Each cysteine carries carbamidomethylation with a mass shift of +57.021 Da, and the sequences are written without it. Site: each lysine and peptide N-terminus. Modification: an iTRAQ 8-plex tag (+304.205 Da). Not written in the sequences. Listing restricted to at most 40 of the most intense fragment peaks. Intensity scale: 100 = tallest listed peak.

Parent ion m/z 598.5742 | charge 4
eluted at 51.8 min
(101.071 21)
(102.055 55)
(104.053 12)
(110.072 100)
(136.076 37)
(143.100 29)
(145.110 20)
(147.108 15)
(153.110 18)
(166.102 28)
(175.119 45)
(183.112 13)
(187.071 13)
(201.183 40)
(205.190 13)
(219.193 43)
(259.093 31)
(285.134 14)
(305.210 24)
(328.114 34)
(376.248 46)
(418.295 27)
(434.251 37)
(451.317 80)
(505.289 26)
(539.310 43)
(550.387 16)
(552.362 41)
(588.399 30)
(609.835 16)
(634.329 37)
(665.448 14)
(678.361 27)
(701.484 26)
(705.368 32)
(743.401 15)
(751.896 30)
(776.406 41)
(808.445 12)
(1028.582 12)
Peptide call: EAEAAIFHQQLFEELRR
Estimated probability: 99%
PTMs: only the fixed ones | Chemical formula: C100[13C]7H167N30[15N]O31 | Theoretical neutral mass: 2390.2649 Da | Cleavages seen: 9 of 16 | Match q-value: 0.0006 | Neutral mass: 2390.268 Da
Fragment annotation:
(101.071 21) = imm. Q
(102.055 55) = imm. E
(104.053 12) = none
(110.072 100) = imm. H
(136.076 37) = none
(143.100 29) = none
(145.110 20) = none
(147.108 15) = none
(153.110 18) = none
(166.102 28) = none
(175.119 45) = y1+
(183.112 13) = none
(187.071 13) = none
(201.183 40) = none
(205.190 13) = none
(219.193 43) = none
(259.093 31) = none
(285.134 14) = none
(305.210 24) = cleaved tag
(328.114 34) = none
(376.248 46) = none
(418.295 27) = none
(434.251 37) = b1+
(451.317 80) = none
(505.289 26) = b2+
(539.310 43) = none
(550.387 16) = none
(552.362 41) = none
(588.399 30) = none
(609.835 16) = y9++
(634.329 37) = b3+
(665.448 14) = none
(678.361 27) = y10++
(701.484 26) = none
(705.368 32) = b4+
(743.401 15) = none
(751.896 30) = y11++
(776.406 41) = b5+
(808.445 12) = y12++
(1028.582 12) = none

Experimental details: Protein digestion was performed with trypsin. The instrument in this experiment was Q Exactive.